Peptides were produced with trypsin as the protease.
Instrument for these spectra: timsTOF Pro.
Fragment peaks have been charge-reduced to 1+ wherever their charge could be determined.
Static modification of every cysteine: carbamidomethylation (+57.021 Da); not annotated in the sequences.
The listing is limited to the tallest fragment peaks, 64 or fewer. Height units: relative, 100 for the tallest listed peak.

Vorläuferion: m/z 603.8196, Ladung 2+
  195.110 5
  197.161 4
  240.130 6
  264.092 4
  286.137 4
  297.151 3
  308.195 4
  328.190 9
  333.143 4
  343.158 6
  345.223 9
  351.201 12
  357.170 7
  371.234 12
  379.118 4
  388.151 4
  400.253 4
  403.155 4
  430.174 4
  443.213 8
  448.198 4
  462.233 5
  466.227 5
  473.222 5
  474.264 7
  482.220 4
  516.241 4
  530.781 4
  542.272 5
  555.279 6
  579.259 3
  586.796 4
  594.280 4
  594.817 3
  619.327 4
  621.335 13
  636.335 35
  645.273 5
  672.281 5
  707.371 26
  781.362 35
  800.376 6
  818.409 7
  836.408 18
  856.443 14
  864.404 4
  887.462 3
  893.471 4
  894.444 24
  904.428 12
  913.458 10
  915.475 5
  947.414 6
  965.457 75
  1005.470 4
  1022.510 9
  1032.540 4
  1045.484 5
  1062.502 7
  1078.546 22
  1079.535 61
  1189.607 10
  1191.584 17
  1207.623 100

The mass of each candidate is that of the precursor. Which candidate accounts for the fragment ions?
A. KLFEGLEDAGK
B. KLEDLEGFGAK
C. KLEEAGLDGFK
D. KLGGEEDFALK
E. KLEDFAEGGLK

The peptide is KLEEAGLDGFK (C). b and y ions with a match: 2 for A, 5 for B, 10 for C, 2 for D and 4 for E.

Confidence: secure
What each peak is:
* 286.137 = int GLD
* 343.158 = int GLDG
* 351.201 = y3
* 371.234 = b3
* 443.213 = int LEEA
* 466.227 = y4
* 594.817 = precursor-H2O 2+
* 636.335 = y6
* 707.371 = y7
* 818.409 = y8-H2O
* 836.408 = y8
* 856.443 = b8
* 913.458 = b9
* 965.457 = y9
* 1078.546 = y10